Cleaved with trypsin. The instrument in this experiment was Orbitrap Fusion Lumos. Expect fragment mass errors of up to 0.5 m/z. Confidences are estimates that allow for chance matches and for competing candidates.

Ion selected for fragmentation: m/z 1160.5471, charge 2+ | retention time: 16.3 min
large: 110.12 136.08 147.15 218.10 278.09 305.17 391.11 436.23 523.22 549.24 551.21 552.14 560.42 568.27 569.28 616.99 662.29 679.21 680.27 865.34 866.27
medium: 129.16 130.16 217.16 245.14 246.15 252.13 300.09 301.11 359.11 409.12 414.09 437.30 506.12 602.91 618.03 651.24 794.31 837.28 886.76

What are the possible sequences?
(+42.01)-AGENHQWQGSILYNMLMSAK, 99%

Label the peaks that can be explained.
ion	m/z
y1	147.15
y2	218.10
y3	305.17
y4	436.23
y5	549.24
y7	794.31
b3	300.09
b4	414.09
b5	551.21
b6	679.21
b7	865.34
y1-H2O	129.16
a5	523.22
a6	651.24
a7	837.28
b6-NH3 or y6-H2O	662.29
imm H	110.12
imm Y	136.08
y4 M+1	437.30